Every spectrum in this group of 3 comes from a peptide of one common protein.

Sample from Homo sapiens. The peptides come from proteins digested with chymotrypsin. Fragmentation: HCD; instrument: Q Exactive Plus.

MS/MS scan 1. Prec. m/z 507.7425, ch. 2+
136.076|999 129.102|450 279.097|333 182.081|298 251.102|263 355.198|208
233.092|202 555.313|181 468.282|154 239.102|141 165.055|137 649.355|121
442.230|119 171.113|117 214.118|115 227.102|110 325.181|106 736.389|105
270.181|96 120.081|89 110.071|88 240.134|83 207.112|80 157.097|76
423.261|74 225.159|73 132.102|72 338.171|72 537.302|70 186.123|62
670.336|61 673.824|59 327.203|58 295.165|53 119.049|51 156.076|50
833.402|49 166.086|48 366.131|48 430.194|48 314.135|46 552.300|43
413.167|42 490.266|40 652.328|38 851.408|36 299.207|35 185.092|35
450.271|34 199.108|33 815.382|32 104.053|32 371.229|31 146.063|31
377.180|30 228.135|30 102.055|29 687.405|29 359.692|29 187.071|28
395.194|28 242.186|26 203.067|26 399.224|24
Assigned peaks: 102.055 immonium E, 136.076 immonium Y, 157.097 internal-SP-CO, 182.081 y1, 185.092 internal-SP, 199.108 internal-PE-CO, 203.067 internal-DS, 227.102 internal-PE, 242.186 internal-KI, 251.102 a2, 279.097 b2, 295.165 y2, 314.135 internal-SPE, 325.181 y5++, 355.198 internal-PEK, 359.692 y6-H2O++, 366.131 b3, 371.229 internal-EKI, 423.261 y3, 442.230 internal-SPEK, 468.282 internal-PEKI, 552.300 y4, 649.355 y5, 736.389 y6, 815.382 b7-H2O, 833.402 b7, 851.408 y7
Peptide matches:
1. YDSPEKIY	0.99

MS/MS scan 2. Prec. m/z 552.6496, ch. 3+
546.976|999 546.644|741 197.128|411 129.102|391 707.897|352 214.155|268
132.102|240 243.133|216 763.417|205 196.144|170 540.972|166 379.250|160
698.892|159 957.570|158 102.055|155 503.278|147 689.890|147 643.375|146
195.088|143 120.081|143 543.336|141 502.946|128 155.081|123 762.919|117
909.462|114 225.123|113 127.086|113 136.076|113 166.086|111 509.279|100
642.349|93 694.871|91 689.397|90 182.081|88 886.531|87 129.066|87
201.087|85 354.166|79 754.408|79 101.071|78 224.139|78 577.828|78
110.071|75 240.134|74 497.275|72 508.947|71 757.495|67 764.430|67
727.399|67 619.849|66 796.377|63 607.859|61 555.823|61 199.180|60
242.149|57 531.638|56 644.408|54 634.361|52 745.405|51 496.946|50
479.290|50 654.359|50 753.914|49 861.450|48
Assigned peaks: 101.071 a1, 102.055 immonium E, 132.102 y1, 201.087 internal-EA, 214.155 a2, 224.139 b2-H2O, 225.123 b2-NH3, 242.149 b2, 243.133 y2-H2O, 354.166 b3-NH3, 379.250 y6++, 479.290 y8++, 543.336 y9++, 546.644 precursor-H2O+++, 546.976 precursor-NH3+++, 607.859 y10++, 643.375 y11++, 644.408 y5, 689.397 b12-H2O++, 689.890 b12-NH3++, 698.892 y12-H2O++, 707.897 y12++, 753.914 b13-H2O++, 754.408 b13-NH3++, 757.495 y6, 762.919 b13++, 763.417 b13++ isotope, 886.531 y7, 957.570 y8
Peptide matches:
1. QIEAEKAELRVKEL	0.99

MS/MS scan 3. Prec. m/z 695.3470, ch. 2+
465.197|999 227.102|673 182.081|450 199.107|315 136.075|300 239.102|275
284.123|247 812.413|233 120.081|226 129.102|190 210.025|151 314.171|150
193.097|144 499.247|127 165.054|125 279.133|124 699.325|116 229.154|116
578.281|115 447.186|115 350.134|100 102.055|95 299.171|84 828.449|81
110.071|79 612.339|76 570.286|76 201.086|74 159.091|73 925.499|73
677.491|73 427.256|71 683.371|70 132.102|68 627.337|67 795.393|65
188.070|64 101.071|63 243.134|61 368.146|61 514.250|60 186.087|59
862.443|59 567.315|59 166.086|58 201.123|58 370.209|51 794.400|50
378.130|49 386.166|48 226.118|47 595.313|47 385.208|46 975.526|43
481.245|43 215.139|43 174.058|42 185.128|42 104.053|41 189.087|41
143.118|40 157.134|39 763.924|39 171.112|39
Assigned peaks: 101.071 immonium Q, 102.055 immonium E, 136.075 immonium Y, 143.118 a2, 157.134 internal-LA-CO, 171.112 b2, 182.081 y1, 185.128 internal-LA, 186.087 internal-GQ, 199.107 internal-PE-CO, 201.086 internal-AE, 215.139 internal-EL-CO, 227.102 internal-PE, 239.102 y2, 243.134 internal-EL, 284.123 internal-PEG, 299.171 b3, 314.171 internal-AEL, 350.134 y3-H2O, 368.146 y3, 370.209 b4, 385.208 internal-AELA, 386.166 internal-GQAE, 427.256 internal-LAEI, 447.186 y4-H2O, 465.197 y4, 481.245 b5-H2O, 499.247 b5, 578.281 y5, 595.313 b6-NH3, 612.339 b6, 683.371 b7, 794.400 b8-H2O, 795.393 b8-NH3, 812.413 b8, 925.499 b9
Peptide matches:
1. IGQAELAEIPEGY	0.99

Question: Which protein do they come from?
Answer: NADH dehydrogenase [ubiquinone] 1 beta subcomplex subunit 5, mitochondrial (NDUFB5, O43674).

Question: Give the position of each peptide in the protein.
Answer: IGQAELAEIPEGY (93-105), YDSPEKIY (126-133), QIEAEKAELRVKEL (141-154).

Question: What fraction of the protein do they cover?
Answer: Sequence coverage: 35/189 residues, 19%.